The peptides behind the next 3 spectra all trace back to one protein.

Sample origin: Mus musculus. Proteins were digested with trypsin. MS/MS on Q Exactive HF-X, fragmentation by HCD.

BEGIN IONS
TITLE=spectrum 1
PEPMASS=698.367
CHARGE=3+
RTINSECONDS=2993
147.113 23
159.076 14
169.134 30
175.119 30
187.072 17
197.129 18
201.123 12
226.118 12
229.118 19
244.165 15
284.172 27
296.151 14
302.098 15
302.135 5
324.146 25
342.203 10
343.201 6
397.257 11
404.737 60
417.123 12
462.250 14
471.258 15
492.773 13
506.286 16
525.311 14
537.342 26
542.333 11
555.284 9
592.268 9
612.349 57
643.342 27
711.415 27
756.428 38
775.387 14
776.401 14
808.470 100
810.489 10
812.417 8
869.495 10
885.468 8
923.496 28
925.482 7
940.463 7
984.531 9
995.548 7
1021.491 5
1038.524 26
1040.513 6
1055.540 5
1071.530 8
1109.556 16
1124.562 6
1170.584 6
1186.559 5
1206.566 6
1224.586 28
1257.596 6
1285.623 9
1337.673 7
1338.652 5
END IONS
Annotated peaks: 147.113 y(1)+, 284.172 y(2)+, 397.257 y(3)+, 525.311 y(4)+, 612.349 y(5)+, 711.415 y(6)+, 808.470 y(7)+, 404.737 y(7)++, 923.496 y(8)+, 462.250 y(8)++, 1038.524 y(9)+, 1109.556 y(10)+, 555.284 y(10)++, 1224.586 y(11)+, 1337.673 y(12)+, 343.201 b(3)+, 471.258 b(4)+, 643.342 b(6)+, 756.428 b(7)+, 984.531 b(9)+, 492.773 b(9)++, 1285.623 b(12)+, 1021.491 y(9)-NH3+, 1206.566 y(11)-H2O+, 159.076 internal DA-CO, 169.134 internal PV-CO, 187.072 internal DA, 197.129 internal PV, 201.123 internal LD-CO, 229.118 internal LD, 302.098 internal DAD, 342.203 internal LLD, 417.123 internal DADD
Matches:
* VDKQTALLDADDPVSQLHK: high, 99%

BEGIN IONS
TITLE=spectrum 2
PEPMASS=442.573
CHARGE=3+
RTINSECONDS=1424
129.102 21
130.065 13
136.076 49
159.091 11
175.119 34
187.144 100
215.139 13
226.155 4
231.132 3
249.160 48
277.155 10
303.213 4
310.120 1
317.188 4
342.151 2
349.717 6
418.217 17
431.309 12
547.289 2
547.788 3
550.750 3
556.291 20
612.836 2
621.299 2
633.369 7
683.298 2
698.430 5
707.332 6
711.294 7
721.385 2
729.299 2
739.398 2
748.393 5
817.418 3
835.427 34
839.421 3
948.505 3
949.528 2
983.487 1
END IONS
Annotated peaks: 303.213 y(2)+, 431.309 y(3)+, 633.369 y(5)+, 317.188 y(5)++, 748.393 y(6)+, 835.427 y(7)+, 418.217 y(7)++, 948.505 y(8)+, 556.291 y(9)++, 612.836 y(10)++, 215.139 b(2)+, 129.102 y(1)-H2O+, 817.418 y(7)-H2O+, 547.289 y(9)-H2O++, 187.144 a(2)+, 249.160 internal LY-CO, 277.155 internal LY, 136.076 imm(Y)
Matches:
* TLYISDSDKRK: high, 99%

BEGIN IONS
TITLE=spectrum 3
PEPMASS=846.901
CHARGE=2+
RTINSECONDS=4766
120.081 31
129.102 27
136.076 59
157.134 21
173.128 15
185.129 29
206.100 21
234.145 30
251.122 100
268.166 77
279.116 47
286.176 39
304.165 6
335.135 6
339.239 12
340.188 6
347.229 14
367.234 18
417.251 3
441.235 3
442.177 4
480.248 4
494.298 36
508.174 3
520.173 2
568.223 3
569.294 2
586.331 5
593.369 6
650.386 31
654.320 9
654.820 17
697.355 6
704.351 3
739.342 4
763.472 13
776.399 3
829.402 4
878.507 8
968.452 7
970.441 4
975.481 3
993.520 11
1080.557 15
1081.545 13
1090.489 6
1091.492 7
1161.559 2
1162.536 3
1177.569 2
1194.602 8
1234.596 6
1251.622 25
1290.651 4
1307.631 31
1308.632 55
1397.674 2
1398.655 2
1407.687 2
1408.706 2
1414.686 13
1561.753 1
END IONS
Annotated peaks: 234.145 y(2)+, 347.229 y(3)+, 494.298 y(4)+, 593.369 y(5)+, 650.386 y(6)+, 763.472 y(7)+, 993.520 y(9)+, 1080.557 y(10)+, 1194.602 y(11)+, 1251.622 y(12)+, 1414.686 y(13)+, 1561.753 y(14)+, 279.116 b(2)+, 442.177 b(3)+, 129.102 y(1)-H2O+, 1177.569 y(11)-NH3+, 1234.596 y(12)-NH3+, 251.122 a(2)+, 304.165 internal GVF, 335.135 internal YGN, 417.251 internal IGVF, 120.081 imm(F), 136.076 imm(Y)
Matches:
* MFYGNSDDIGVFLSK: high, 99%
Probable second peptide in the scan: ALTVPELTQQMFDAK [z=2] - 185.129 b(2)+, 286.176 b(3)+, 480.248 y(4)+, 739.342 y(6)+, 968.452 y(8)+, 1307.631 y(11)+

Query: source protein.
Recombining binding protein suppressor of hairless (Rbpj, P31266).

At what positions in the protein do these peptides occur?
TLYISDSDKRK (153-163), MFYGNSDDIGVFLSK (171-185), VDKQTALLDADDPVSQLHK (293-311).

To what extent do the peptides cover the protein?
Sequence coverage: 45/526 residues, 9%.